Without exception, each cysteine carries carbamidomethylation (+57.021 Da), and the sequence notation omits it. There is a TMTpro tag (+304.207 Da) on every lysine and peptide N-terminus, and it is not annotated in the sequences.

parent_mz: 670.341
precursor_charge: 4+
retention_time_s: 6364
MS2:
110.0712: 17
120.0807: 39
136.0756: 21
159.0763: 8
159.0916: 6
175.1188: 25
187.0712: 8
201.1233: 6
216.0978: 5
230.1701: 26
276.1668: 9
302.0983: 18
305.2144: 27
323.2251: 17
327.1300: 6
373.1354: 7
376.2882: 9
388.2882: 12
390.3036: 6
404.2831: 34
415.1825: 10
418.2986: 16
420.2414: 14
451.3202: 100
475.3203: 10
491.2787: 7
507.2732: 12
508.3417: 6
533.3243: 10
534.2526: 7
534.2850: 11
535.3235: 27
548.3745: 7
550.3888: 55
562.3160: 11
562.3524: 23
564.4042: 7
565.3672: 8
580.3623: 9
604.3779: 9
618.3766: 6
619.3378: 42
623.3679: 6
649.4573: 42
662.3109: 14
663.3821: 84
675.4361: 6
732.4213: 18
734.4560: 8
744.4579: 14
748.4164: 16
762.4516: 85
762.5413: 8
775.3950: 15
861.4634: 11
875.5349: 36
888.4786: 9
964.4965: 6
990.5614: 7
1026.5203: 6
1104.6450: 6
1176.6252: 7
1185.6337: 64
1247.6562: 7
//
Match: DAAGLESQLQDTQELLQEETR
Probability correct: 0.99
Molecular formula: C105[13C]7H185N29[15N]2O44
Theoretical neutral mass: 2677.3367 Da
Cleavages seen: 12 of 20
Protein: Myosin-10 (Myh10, Q61879)
Organism: Mus musculus
Measured neutral mass: 2677.335 Da
Order taken from the database: S7-E14
Assigned peaks: {"b4": 619.3378, "cleaved tag": 305.2144, "y1": 175.1188, "b5": 732.4213, "y6": 775.3950, "b1": 420.2414, "y5": 662.3109, "b6": 861.4634, "b3": 562.3160, "y2": 276.1668, "y7": 888.4786, "y4": 534.2526, "b2": 491.2787}

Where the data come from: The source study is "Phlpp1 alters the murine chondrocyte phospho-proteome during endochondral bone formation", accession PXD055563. Organism: Mus musculus. Sample conditions: material: chondrocytes; extract: total protein (unenriched); fraction: 10. Proteolytic enzyme: trypsin. Note that the instrument was Orbitrap Fusion Lumos.